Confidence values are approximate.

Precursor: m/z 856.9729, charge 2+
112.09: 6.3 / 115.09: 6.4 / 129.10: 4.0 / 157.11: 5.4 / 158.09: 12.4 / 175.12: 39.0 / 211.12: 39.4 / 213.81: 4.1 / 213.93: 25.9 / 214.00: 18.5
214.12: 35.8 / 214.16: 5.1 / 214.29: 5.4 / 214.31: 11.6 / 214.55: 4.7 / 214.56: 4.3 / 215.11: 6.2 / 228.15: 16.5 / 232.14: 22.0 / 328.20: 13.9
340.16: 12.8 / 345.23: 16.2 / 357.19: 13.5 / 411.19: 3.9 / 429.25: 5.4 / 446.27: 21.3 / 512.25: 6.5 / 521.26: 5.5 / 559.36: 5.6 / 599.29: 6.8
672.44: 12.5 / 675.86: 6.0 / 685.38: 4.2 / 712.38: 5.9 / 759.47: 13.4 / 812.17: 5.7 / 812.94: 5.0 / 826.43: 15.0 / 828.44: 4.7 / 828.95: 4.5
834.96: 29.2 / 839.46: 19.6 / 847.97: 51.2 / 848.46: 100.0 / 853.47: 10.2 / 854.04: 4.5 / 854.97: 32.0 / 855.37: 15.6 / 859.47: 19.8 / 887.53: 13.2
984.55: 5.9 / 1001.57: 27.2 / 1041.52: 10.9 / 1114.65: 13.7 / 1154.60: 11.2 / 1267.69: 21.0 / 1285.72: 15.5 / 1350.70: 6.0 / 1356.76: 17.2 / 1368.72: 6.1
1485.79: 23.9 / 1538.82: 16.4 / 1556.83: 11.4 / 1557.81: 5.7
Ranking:
  AREAGNINQSLLTLGR (firm, 99%)
Calculated monoisotopic mass: 1711.9329 Da
Error: -1.0 ppm
Source protein: Kinesin-like protein KIF11 (KIF11, P52732)
Residues: 282-297
Taxon: Homo sapiens
Measured neutral mass: 1711.931 Da
Fragment matches:
| m/z | ion |
|---|---|
| 112.09 | immonium R-NH3 |
| 157.11 | y1-H2O |
| 158.09 | y1-NH3 |
| 175.12 | y1 |
| 211.12 | b2-NH3 |
| 215.11 | y2-NH3 |
| 228.15 | b2 |
| 232.14 | y2 |
| 328.20 | y3-NH3 |
| 340.16 | b3-NH3 |
| 345.23 | y3 |
| 357.19 | b3 |
| 411.19 | b4-NH3 |
| 429.25 | y4-NH3 |
| 446.27 | y4 |
| 512.25 | b10-H2O++ |
| 521.26 | b10++ |
| 559.36 | y5 |
| 599.29 | b6 |
| 672.44 | y6 |
| 675.86 | b13-H2O++ |
| 712.38 | b7 |
| 759.47 | y7 |
| 812.94 | y15-NH3++ |
| 847.97 | precursor-H2O++ |
| 848.46 | precursor-NH3++ |
| 887.53 | y8 |
| 984.55 | y9-NH3 |
| 1001.57 | y9 |
| 1041.52 | b10 |
| 1114.65 | y10 |
| 1154.60 | b11 |
| 1267.69 | b12 |
| 1285.72 | y12 |
| 1350.70 | b13-H2O |
| 1356.76 | y13 |
| 1368.72 | b13 |
| 1485.79 | y14 |
| 1538.82 | b15 |

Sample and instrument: Sample source (organism): Homo sapiens. The protease used was trypsin. Fragment ions were generated by HCD.